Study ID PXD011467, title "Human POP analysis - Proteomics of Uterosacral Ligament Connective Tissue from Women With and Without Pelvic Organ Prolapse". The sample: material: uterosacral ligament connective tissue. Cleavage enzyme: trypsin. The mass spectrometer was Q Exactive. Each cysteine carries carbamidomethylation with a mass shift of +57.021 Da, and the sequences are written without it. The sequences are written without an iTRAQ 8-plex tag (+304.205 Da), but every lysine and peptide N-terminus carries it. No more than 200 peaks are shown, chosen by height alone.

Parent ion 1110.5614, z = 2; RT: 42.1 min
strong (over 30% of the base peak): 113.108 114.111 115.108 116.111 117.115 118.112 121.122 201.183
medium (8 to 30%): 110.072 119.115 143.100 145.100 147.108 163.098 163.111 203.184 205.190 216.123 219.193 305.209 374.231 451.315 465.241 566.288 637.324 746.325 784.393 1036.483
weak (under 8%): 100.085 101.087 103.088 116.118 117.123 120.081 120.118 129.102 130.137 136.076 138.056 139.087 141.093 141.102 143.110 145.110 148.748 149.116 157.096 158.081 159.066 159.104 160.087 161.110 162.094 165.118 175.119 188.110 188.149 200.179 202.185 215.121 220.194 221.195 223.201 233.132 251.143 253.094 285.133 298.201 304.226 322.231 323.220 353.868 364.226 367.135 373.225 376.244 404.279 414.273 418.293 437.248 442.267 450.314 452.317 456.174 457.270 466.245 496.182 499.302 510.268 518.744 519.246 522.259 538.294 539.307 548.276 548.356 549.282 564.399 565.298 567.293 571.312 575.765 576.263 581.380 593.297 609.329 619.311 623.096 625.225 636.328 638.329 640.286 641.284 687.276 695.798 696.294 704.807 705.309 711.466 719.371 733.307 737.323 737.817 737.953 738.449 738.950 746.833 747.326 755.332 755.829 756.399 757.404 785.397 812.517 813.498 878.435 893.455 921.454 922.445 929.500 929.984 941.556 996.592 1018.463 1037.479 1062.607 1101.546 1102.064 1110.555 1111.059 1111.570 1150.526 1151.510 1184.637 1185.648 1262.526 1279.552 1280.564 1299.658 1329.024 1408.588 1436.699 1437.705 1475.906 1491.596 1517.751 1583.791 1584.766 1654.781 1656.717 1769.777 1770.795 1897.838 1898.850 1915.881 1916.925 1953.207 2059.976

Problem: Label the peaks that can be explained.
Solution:
451.315  y1 +K
564.399  y2 +L
711.466  y3 +F
812.517  y4 +T
941.556  y5 +E
1184.637  y7 +NE
1299.658  y8 +D
1583.791  y10 +FH
878.435  y12^2 +TA
465.241  b1 +C
566.288  b2 +T
637.324  b3 +A
784.393  b4 +F
921.454  b5 +H
1036.483  b6 +D
518.744  b6^2
1150.526  b7 +N
575.765  b7^2
1279.552  b8 +E
640.286  b8^2
1408.588  b9 +E
704.807  b9^2
755.332  b10^2 +T
1656.717  b11 +F
1769.777  b12 +L
548.276  b2-H2O
619.311  b3-H2O
1018.463  b6-H2O
1262.526  b8-NH3
695.798  b9-H2O^2
696.294  b9-NH3^2
746.325  b10-H2O^2
437.248  a1
538.294  a2
609.329  a3
756.399  a4
893.455  a5
1101.546  precursor-H2O^2
1110.555  precursor^2
367.135  int(HDN)
110.072  Imm-H
305.209  whole tag
113.108  reporter ion
114.111  reporter ion
115.108  reporter ion
116.111  reporter ion
116.118  reporter ion
117.115  reporter ion
117.123  reporter ion
118.112  reporter ion
119.115  reporter ion
120.118  reporter ion
121.122  reporter ion
452.317  y1 iso1
466.245  b1 iso1
519.246  b6^2 iso1
549.282  b2-H2O iso1
567.293  b2 iso1
576.263  b7^2 iso1
638.329  b3 iso1
705.309  b9^2 iso1
746.833  b10-H2O^2 iso1
755.829  b10^2 iso1
757.404  a4 iso1
785.397  b4 iso1
1037.479  b6 iso1
1111.059  precursor^2 iso1
1111.570  precursor^2 iso2
1185.648  y7 iso1
1280.564  b8 iso1
1770.795  b12 iso1

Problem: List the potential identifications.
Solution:
  CTAFHDNEETFLK - 99%

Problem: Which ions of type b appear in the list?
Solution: b1, b2, b3, b4, b5, b6, b7, b8, b9, b10, b11 and b12.

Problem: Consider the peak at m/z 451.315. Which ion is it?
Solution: m/z 451.315, ion y1, the last residue (K), charge 1+.

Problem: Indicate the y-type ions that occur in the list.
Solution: y1, y2, y3, y4, y5, y7, y8, y10 and y12.